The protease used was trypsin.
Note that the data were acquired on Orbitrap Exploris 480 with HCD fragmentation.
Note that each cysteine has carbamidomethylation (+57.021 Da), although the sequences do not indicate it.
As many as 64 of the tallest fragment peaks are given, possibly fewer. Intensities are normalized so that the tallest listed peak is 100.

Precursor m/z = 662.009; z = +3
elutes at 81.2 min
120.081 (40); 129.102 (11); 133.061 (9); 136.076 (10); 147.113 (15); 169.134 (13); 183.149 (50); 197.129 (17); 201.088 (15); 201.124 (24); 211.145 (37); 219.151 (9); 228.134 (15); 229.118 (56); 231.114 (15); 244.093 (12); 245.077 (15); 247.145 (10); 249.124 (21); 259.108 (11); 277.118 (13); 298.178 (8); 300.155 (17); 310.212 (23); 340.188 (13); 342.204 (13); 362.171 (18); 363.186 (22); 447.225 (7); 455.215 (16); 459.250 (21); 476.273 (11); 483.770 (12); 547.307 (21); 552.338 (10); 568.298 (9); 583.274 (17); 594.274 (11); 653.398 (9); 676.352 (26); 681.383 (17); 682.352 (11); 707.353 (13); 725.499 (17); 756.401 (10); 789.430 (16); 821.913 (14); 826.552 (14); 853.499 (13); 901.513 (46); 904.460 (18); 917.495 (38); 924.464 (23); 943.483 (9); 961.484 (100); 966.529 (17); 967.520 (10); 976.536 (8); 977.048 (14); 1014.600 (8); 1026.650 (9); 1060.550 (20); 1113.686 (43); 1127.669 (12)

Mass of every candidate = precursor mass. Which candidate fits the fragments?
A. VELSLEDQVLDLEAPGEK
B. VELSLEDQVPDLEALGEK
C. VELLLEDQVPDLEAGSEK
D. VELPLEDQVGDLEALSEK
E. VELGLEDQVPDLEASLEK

VELPLEDQVGDLEALSEK, choice D.

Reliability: near certain
Interpreted peaks: 129.102 -> y1-H2O | 147.113 -> y1 | 201.124 -> a2 | 229.118 -> b2 | 340.188 -> internal-ELP | 342.204 -> b3 | 363.186 -> y3 | 455.215 -> internal-PLED | 459.250 -> y4-NH3 | 476.273 -> y4 | 547.307 -> y5 | 552.338 -> b5 | 583.274 -> internal-PLEDQ | 676.352 -> y6 | 681.383 -> b6 | 789.430 -> y7 | 821.913 -> y15++ | 904.460 -> y8 | 924.464 -> b8 | 943.483 -> y9-H2O | 961.484 -> y9 | 1060.550 -> y10